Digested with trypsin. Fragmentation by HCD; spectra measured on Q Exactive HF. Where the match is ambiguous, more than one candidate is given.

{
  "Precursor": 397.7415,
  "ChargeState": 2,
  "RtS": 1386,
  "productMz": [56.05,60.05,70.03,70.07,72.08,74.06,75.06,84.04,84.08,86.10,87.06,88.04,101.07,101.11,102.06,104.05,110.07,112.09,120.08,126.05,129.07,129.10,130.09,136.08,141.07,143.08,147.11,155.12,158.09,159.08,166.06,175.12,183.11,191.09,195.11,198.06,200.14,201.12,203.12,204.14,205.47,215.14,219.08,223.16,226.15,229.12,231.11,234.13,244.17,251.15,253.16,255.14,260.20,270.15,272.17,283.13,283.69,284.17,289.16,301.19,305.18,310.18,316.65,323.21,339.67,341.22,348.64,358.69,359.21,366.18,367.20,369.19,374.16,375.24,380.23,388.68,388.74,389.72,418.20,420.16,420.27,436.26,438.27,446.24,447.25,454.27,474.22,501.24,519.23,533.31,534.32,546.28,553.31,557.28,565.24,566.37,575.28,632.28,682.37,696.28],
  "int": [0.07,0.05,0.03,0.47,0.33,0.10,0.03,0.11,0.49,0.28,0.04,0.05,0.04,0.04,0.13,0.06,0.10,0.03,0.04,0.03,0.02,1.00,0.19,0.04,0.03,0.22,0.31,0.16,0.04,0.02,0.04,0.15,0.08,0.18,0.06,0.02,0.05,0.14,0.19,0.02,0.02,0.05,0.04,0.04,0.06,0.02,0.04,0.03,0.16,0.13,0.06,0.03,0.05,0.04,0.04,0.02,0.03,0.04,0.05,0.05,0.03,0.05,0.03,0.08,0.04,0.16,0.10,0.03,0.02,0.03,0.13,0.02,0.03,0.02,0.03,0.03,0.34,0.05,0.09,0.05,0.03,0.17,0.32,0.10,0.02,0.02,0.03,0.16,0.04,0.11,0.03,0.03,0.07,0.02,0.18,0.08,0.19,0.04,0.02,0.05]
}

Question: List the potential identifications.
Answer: EVKPPPK, almost certain

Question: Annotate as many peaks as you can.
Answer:
ion	m/z
immonium P	70.07
immonium V	72.08
immonium E-H2O	84.04
immonium K-NH3	84.08
immonium K	101.11
a(1)	102.06
y(1)-H2O	129.10
y(1)-NH3	130.09
y(1)	147.11
a(2)	201.12
y(2)-H2O	226.15
b(2)	229.12
y(2)	244.17
y(5)²⁺	283.69
y(3)-H2O	323.21
y(3)	341.22
precursor-H2O²⁺	388.74
b(4)-H2O	436.26
y(4)	438.27
b(4)	454.27
b(5)-H2O	533.31
y(5)	566.37

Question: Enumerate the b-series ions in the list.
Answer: b2 and b4.

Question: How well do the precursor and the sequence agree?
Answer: The calculated m/z is 397.7422, so the error is -1.7 ppm.

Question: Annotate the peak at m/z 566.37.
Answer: m/z 566.37 is due to y(5), that is, the last 5 residues (KPPPK), charge 1+.

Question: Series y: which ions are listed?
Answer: y1, y2, y3, y4 and y5.